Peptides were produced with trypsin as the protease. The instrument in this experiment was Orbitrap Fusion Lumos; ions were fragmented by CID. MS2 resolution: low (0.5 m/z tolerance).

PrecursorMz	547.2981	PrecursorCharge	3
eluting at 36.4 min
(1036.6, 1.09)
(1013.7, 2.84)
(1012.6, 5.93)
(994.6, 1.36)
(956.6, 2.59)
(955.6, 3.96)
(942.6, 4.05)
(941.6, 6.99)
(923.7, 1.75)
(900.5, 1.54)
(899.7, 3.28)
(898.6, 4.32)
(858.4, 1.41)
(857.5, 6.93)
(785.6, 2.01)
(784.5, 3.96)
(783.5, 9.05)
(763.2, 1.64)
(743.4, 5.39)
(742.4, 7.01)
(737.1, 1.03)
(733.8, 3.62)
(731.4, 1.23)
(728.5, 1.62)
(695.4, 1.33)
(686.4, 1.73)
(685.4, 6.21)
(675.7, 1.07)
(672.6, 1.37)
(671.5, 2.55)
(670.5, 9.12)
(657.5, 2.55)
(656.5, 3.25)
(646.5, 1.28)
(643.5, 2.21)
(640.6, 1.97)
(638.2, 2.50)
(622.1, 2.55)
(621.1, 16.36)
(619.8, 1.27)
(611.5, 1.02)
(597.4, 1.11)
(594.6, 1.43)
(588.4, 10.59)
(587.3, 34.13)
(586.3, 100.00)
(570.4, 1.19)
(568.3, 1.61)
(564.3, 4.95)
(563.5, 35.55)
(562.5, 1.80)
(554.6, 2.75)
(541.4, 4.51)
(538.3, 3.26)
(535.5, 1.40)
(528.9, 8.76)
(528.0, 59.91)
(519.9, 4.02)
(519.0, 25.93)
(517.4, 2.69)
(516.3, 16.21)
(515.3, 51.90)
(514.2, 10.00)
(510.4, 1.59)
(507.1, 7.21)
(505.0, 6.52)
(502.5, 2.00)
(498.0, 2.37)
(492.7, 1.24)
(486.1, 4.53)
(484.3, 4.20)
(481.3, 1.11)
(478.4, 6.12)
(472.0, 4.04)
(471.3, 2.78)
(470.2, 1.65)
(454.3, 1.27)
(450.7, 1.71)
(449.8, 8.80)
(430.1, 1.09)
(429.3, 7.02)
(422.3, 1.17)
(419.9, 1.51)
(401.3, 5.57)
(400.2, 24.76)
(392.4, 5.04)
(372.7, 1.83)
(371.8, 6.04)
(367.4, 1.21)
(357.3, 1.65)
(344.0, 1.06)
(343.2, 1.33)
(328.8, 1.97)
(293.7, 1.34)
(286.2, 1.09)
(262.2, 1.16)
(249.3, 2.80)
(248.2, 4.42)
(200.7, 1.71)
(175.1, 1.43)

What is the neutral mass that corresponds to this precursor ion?
Applying (m/z − 1.00728) × 3 yields 1638.872 Da.

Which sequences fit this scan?
LRSELAIDGVADPQR (firm)

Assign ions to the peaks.
400.2 -> y3; 515.3 -> y4; 586.3 -> y5; 685.4 -> y6; 742.4 -> y7; 371.8 -> y7²⁺; 857.5 -> y8; 429.3 -> y8²⁺; 670.5 -> b6; 783.5 -> b7; 392.4 -> b7²⁺; 898.6 -> b8; 449.8 -> b8²⁺; 955.6 -> b9; 478.4 -> b9²⁺; 528.0 -> b10²⁺; 563.5 -> b11²⁺; 621.1 -> b12²⁺; 519.0 -> b10-H2O²⁺; 401.3 -> y3 iso1; 516.3 -> y4 iso1; 587.3 -> y5 iso1; 671.5 -> b6 iso1; 686.4 -> y6 iso1; 784.5 -> b7 iso1; 858.4 -> y8 iso1; 956.6 -> b9 iso1

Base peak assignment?
Assignment for m/z 586.3: y5, i.e. the last 5 residues (ADPQR), charge 1+.

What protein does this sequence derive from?
Signal recognition particle receptor FtsY (ftsY, U1GES4), residues 153 to 167.